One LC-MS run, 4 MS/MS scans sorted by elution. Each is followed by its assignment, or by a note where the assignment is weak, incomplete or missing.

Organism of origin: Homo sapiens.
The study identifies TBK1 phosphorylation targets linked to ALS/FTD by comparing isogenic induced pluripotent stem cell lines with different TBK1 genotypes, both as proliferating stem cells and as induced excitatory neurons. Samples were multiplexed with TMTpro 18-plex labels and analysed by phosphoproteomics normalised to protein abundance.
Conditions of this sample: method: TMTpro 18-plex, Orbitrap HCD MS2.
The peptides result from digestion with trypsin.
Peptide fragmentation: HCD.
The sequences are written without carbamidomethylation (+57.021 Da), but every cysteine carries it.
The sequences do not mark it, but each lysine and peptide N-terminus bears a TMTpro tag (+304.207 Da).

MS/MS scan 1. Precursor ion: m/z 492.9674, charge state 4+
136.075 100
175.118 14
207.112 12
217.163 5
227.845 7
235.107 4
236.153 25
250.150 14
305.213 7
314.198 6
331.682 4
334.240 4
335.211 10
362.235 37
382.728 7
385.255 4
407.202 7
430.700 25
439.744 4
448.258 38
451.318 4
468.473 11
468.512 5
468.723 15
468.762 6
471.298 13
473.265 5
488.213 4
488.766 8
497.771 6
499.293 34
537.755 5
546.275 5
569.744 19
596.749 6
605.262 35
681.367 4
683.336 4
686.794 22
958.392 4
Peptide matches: unassigned

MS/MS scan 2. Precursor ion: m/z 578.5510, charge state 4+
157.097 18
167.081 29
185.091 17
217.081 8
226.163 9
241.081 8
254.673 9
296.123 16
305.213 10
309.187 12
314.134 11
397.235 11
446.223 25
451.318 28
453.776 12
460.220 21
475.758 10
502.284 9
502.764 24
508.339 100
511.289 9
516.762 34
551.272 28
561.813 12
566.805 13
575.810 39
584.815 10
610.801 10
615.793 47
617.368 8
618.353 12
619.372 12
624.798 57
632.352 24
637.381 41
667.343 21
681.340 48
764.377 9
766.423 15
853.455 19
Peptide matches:
1. RSS(ph)GFISELPSEEGK - toss-up, 55%
2. RS(ph)SGFISELPSEEGK - toss-up, 40%
Positional isomers that this scan does not fully resolve.
Peak annotations under the best match: int. PS-CO at 157.10, int. PS-H2O at 167.08, int. PS at 185.09, int. SE at 217.08, y1++ at 226.16, y2++ at 254.67, int. PSE-H2O at 296.12, tag ion at 305.21, b3-H3PO4++ at 309.19, int. PSE at 314.13, y1 at 451.32, b5++ at 460.22, y6++ at 475.76, y2 at 508.34, b7-H3PO4++ at 511.29, b6++ at 516.76, b7-H2O++ at 551.27, b8-H3PO4++ at 575.81, b8-H2O++ at 615.79, b3-H3PO4 at 617.37, y3-H2O at 619.37, b8++ at 624.80, b9-H3PO4++ at 632.35, y3 at 637.38, b9++ at 681.34, b11-H2O++ at 764.38, y4 at 766.42, y5 at 853.46

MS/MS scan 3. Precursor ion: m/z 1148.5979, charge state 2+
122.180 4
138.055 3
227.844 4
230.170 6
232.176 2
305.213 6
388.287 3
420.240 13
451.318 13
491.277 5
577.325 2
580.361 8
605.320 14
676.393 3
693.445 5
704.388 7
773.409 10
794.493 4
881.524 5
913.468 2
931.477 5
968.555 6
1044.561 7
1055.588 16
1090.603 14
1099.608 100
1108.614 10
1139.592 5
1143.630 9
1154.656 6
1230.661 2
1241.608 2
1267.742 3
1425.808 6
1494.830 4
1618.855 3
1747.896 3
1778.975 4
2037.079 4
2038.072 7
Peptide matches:
1. DANVS(ph)GTLVSSSTLEK - very likely, 95%
Matched intensity: 83%
Order not fixed by the main ion series: G6-T7
Peak annotations: tag ion at 305.21, b1 at 420.24, y1 at 451.32, b2 at 491.28, a3 at 577.33, y2 at 580.36, b3 at 605.32, a4 at 676.39, y3 at 693.45, b4 at 704.39, b5-H3PO4 at 773.41, y4 at 794.49, y5 at 881.52, b7-H3PO4 at 931.48, y6 at 968.56, b8-H3PO4 at 1044.56, y7 at 1055.59, parent-H3PO4++ at 1099.61, parent-H2O++ at 1139.59, b9-H3PO4 at 1143.63, y8 at 1154.66, b10-H3PO4 at 1230.66, b9 at 1241.61, y9 at 1267.74, y11 at 1425.81, y12-H3PO4 at 1494.83, b14-H3PO4 at 1618.86, b15-H3PO4 at 1747.90, y15-H3PO4 at 1778.98

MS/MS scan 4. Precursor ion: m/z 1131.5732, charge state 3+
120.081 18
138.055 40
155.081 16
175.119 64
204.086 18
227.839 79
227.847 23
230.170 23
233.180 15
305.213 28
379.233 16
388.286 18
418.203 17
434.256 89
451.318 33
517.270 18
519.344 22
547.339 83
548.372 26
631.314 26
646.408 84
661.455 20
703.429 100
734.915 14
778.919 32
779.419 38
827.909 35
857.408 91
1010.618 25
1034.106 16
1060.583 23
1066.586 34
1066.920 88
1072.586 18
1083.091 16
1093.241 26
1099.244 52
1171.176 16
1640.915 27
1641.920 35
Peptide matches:
1. ELVGPPLAETVFT(ph)PKTS(ph)PENVQDR - toss-up, 60%
2. ELVGPPLAET(ph)VFTPKTS(ph)PENVQDR - long shot, 20%
3. ELVGPPLAETVFT(ph)PKT(ph)SPENVQDR - long shot, 5%
Positional isomers that this scan does not fully resolve.
Peak annotations under the best match: Imm-F at 120.08, int. GP at 155.08, y1 at 175.12, tag ion at 305.21, int. PPLA at 379.23, y3 at 418.20, b1 at 434.26, y4 at 517.27, a2 at 519.34, b2 at 547.34, y5 at 631.31, b3 at 646.41, b4 at 703.43, y11-H3PO4++ at 778.92, y11-H3PO4++ isotope at 779.42, y11++ at 827.91, y7 at 857.41, b7 at 1010.62, b13-H3PO4 at 1640.92, b13-H3PO4 isotope at 1641.92